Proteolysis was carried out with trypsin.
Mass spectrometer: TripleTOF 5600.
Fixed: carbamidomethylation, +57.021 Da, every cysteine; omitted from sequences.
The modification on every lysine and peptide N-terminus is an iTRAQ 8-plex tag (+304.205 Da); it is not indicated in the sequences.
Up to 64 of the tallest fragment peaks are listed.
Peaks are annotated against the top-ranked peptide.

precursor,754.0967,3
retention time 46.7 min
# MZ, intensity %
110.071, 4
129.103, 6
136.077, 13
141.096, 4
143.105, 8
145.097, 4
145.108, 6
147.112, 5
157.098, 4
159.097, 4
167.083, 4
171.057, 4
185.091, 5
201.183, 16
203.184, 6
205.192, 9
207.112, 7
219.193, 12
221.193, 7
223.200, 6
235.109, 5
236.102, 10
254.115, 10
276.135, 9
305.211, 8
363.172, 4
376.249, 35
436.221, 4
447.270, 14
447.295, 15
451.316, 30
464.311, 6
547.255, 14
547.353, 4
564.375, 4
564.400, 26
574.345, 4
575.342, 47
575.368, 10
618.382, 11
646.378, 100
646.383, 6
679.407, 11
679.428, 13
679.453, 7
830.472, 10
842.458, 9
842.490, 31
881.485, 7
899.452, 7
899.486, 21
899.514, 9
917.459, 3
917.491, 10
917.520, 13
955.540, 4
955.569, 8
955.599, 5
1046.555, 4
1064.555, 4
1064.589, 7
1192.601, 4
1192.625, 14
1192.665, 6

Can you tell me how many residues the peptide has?
The peptide has 15 residues.

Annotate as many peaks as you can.
451.316: y1
564.400: y2
679.428: y3
842.490: y4
955.569: y5
376.249: b1
447.295: b2
575.342: b3
646.383: b4
830.472: b6
917.491: b7
1064.555: b8
1192.625: b9
899.486: b7-H2O
1046.555: b8-H2O
547.353: a3
618.382: a4
157.098: internal PS-CO
185.091: internal PS
207.112: internal SF-CO
235.109: internal SF
276.135: internal FQ
136.077: imm(Y)
305.211: cleaved tag

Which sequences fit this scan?
AAQAPSSFQLLYDLK
P(correct): 99%

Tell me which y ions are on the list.
y1, y2, y3, y4 and y5.

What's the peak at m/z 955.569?
What appears at m/z 955.569 is y5, namely the last 5 residues (LYDLK), charge 1+.

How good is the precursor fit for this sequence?
With a calculated m/z of 754.0981, the error comes to -1.8 ppm.